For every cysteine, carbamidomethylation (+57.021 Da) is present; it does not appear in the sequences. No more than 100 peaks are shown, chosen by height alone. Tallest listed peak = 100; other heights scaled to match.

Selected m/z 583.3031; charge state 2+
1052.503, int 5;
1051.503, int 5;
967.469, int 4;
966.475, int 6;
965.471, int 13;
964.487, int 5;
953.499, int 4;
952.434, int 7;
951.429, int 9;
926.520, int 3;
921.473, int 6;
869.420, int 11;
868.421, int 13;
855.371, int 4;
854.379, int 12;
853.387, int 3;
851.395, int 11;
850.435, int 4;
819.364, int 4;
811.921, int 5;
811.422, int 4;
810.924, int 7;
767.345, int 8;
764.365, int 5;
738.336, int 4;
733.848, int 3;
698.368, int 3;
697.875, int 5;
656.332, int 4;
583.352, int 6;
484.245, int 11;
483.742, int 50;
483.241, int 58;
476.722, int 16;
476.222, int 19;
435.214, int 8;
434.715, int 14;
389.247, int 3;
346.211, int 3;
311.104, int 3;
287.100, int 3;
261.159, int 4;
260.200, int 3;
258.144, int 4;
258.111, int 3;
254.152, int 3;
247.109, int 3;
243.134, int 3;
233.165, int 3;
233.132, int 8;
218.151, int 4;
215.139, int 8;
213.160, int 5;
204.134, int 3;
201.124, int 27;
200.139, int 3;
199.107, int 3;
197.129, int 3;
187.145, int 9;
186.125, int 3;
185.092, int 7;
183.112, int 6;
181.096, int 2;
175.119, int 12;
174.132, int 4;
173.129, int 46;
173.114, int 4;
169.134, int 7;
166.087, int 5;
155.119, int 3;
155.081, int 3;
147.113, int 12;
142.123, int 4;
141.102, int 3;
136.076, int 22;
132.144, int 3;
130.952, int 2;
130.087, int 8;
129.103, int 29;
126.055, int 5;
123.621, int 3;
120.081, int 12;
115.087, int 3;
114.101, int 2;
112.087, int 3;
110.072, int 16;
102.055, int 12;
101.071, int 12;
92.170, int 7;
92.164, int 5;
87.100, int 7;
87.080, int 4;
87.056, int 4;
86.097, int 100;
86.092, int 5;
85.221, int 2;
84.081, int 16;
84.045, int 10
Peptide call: TVPPDFYQAK [99%]
Theoretical neutral mass: 1164.5815 Da
Error: +8.7 ppm
Share of listed intensity explained: 46%
Cleavages seen: 5 of 9
From protein: Metabotropic glutamate receptor 3 (Grm3, Q9QYS2)
Residues: 190-199
Identified fragments:
mz,ion
483.241,y8^2
483.742,y8^2 M+1
173.129,a2
129.103,y1-H2O
201.124,b2
136.076,imm. Y
84.081,imm. K-NH3
434.715,y7^2
868.421,y7
965.471,y8
101.071,imm. Q
120.081,imm. F
147.113,y1
484.245,y8^2 M+2
869.420,y7 M+1
851.395,y7-NH3
84.045,imm. Q-NH3
435.214,y7^2 M+1
130.087,y1-NH3
966.475,y8 M+1
183.112,b2-H2O
218.151,y2
174.132,a2 M+1
346.211,y3
200.139,y2-H2O

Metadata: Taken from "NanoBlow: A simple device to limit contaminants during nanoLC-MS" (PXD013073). Species sampled: Mus musculus. Recorded for this sample: material: brain tryptic digest; dose: 100 ng peptide injected. For digestion, trypsin was used. Instrument: Q Exactive, HCD.